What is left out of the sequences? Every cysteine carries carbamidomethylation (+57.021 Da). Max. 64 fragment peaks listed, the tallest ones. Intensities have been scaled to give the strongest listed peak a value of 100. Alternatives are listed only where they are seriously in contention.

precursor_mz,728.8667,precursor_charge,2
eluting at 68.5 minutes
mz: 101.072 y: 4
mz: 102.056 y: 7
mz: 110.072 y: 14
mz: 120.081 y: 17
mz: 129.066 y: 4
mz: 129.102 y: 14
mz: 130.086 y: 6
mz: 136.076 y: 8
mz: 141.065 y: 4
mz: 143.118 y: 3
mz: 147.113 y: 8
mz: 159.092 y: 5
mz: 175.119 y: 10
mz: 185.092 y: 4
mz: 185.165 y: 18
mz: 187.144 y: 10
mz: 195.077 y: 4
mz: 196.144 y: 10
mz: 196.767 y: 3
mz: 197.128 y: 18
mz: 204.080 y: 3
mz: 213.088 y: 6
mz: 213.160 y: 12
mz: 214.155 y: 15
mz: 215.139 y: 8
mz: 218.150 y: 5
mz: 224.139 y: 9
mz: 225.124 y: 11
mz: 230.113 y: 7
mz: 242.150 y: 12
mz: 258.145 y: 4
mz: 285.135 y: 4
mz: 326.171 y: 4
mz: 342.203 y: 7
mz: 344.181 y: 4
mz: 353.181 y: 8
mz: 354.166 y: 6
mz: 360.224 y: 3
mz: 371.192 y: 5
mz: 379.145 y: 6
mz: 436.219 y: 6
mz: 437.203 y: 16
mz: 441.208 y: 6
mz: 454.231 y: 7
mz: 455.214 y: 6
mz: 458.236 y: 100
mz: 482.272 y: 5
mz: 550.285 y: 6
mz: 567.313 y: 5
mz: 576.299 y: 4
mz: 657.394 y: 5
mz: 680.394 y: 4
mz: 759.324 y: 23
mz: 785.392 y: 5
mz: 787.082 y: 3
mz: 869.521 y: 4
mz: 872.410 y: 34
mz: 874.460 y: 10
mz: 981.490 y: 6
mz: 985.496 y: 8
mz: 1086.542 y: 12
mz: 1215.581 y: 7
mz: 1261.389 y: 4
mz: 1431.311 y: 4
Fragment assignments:
y1	175.119
y4	458.236
y7	759.324
y8	872.410
y9	985.496
y10	1086.542
y11	1215.581
b2	242.150
b3	371.192
y4-NH3	441.208
b2-H2O	224.139
b2-NH3	225.124
b3-H2O	353.181
b3-NH3	354.166
b4-H2O	454.231
b4-NH3	455.214
b5-H2O	567.313
b6-H2O	680.394
b9-H2O	981.490
a1	101.072
a2	214.155
int(DP-CO)	185.092
int(TI-CO)	187.144
int(TI-H2O)	197.128
int(DP)	213.088
int(TI)	215.139
int(LET-H2O)	326.171
int(LET)	344.181
imm E	102.056
Putative IDs:
* QLETIIGEDPGER: 99%
Elemental formula: C61H101N17O24
Mass error: -1.2 ppm
Cleavages seen: 7 of 12
From protein: D-glutamate cyclase (dglucy, A0A8C4GHY8)
Protein's organism: Dicentrarchus labrax

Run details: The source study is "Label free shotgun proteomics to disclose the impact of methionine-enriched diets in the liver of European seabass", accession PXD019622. Sample source (organism): Dicentrarchus labrax. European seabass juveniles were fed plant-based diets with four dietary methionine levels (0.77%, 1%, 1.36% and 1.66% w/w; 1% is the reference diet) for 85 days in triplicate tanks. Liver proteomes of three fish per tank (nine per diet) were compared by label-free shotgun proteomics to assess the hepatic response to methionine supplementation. Sample conditions: material: liver; time: 85 days of feeding. The proteins underwent trypsin digestion. The data come from Q Exactive.